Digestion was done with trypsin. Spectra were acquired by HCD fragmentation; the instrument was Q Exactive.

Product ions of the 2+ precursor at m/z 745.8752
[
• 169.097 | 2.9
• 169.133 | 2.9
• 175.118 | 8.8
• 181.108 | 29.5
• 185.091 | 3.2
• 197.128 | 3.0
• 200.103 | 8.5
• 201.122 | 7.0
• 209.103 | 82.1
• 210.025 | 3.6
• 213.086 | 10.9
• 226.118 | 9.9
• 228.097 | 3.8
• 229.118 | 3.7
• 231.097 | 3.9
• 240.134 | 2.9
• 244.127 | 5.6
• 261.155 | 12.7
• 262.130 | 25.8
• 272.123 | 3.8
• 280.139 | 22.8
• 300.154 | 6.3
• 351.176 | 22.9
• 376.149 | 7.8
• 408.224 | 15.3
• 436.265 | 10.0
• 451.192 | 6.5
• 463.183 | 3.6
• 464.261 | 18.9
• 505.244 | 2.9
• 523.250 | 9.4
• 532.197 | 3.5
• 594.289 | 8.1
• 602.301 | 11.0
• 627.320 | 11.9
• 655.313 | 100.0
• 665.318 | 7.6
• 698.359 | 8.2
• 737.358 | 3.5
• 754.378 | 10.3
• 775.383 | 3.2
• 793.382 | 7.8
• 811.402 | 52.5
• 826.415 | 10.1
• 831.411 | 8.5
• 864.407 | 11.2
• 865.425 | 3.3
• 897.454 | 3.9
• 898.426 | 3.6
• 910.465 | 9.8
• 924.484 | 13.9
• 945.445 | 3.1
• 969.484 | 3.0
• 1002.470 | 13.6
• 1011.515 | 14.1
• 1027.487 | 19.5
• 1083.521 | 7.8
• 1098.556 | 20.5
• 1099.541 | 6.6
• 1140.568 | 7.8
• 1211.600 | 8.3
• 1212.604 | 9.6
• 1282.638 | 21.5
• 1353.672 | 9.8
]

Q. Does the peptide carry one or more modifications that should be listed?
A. Negative.

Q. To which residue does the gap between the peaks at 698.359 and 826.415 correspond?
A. The match is glutamine (Q): gap 128.056, residue mass 128.059.

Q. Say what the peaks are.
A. 181.108 [a2], 200.103 [internal AQ], 209.103 [b2], 244.127 [y2-NH3], 261.155 [y2], 262.130 [b3-H2O], 280.139 [b3], 351.176 [b4], 408.224 [y3], 436.265 [a5], 464.261 [b5], 505.244 [y4-H2O], 523.250 [y4], 594.289 [y5], 627.320 [b6], 665.318 [y6], 698.359 [b7], 737.358 [prec-NH3 2+], 775.383 [y7-H2O], 793.382 [y7], 826.415 [b8], 864.407 [y8], 897.454 [b9], 1027.487 [y9], 1083.521 [b11], 1140.568 [y10], 1211.600 [y11], 1212.604 [y11 M+1], 1282.638 [y12], 1353.672 [y13]

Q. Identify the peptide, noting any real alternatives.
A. HAAALYAQAADFNK
Confidence: firm

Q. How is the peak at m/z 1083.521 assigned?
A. The signal at m/z 1083.521 is annotated b11: the first 11 residues (HAAALYAQAAD), charge 1+.

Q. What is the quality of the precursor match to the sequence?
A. Calculated m/z: 745.8730; error: +3.0 ppm.

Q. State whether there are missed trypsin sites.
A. It has none.

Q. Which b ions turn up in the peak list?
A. b2, b3, b4, b5, b6, b7, b8, b9 and b11.